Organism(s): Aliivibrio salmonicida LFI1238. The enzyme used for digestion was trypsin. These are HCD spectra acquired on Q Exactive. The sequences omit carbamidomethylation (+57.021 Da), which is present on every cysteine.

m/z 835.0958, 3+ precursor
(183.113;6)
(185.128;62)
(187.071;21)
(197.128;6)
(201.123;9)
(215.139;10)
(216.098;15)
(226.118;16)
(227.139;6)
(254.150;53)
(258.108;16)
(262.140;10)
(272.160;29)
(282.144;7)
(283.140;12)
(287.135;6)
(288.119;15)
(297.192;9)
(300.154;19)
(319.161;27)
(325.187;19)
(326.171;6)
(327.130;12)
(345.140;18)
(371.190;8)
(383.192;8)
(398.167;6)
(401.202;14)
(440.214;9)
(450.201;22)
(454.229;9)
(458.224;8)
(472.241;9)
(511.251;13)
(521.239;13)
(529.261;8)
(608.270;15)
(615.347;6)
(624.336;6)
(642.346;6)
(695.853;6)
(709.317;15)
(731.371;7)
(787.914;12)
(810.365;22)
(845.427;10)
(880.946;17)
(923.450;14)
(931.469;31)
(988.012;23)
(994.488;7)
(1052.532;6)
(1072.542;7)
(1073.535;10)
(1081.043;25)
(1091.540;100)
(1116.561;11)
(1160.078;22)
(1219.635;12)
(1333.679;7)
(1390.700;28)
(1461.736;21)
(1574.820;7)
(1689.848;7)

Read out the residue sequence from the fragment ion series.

The precursor at m/z 835.0958 with charge 3+ has a neutral mass of 2502.266 Da.

For the y series, read from the C-terminus and start from water plus a proton (19.018):
y2 262.140: +243.122 = perhaps D + K, or R + S (order unknown)
y3 319.161: +57.021 = G
y4 450.201: +131.040 = M
y5 521.239: +71.038 = A
y6 608.270: +87.031 = S
y7 709.317: +101.047 = T
y8 810.365: +101.048 = T
y9 923.450: +113.085 = L/I
y10 994.488: +71.038 = A
y11 1091.540: +97.052 = P
y12 1219.635: +128.095 = K
y13 1333.679: +114.044 = N
y14 1390.700: +57.021 = G
y15 1461.736: +71.036 = A
y16 1574.820: +113.084 = L/I
y17 1689.848: +115.028 = D
Remainder from the last y ion to MH+: 813.42 = residues left unassigned

Beginning at a proton (1.007), read the b ions from the N-terminus:
b2 185.128: +184.121 = perhaps A + L/I (order unknown)
b3 272.160: +87.032 = S
b? 529.261: +257.101 = perhaps A + W, or C(+57.02) + P, or E + Q (order unknown)
b? 642.346: +113.085 = L/I

Given the precursor mass, the b ion at 642.346 and the y ion at 1689.848 break bonds that are 172.09 apart: perhaps A + T (order unknown)

Sequence with mass gaps: <184.121>S<257.101>L<172.09>DLAGNKPALTTSAMG<243.122>. L stands for leucine or isoleucine, which have the same mass.

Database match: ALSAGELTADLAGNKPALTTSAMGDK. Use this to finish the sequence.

Gap 184.121 -> AL (184.121)
Gap 257.101 -> AGE (257.101)
Gap 172.09 -> TA (172.085)
Gap 243.122 -> DK (243.122)
The whole peptide comes to 2502.264 Da, against 2502.266 measured.

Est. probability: 99%
What each peak is:
  183.113 internal LS-H2O
  185.128 b2
  187.071 internal GE
  197.128 internal LT-H2O
  201.123 internal LS
  215.139 internal LT
  216.098 internal SAG
  254.150 b3-H2O
  258.108 internal AGE
  262.140 y2
  272.160 b3
  282.144 internal GEL-H2O
  288.119 internal TAD
  297.192 internal KPA
  300.154 internal GEL
  319.161 y3
  325.187 b4-H2O
  345.140 internal SAGE
  371.190 internal AGEL
  401.202 internal GELT
  450.201 y4
  511.251 b6-H2O
  521.239 y5
  529.261 b6
  608.270 y6
  624.336 b7-H2O
  642.346 b7
  695.853 y14²⁺
  709.317 y7
  731.371 y15²⁺
  787.914 y16²⁺
  810.365 y8
  845.427 y17²⁺
  880.946 y18²⁺
  923.450 y9
  931.469 y19²⁺
  988.012 y20²⁺
  994.488 y10
  1052.532 y21²⁺
  1073.535 y11-H2O
  1081.043 y22²⁺
  1091.540 y11
  1116.561 y23²⁺
  1160.078 y24²⁺
  1219.635 y12
  1333.679 y13
  1390.700 y14
  1461.736 y15
  1574.820 y16
  1689.848 y17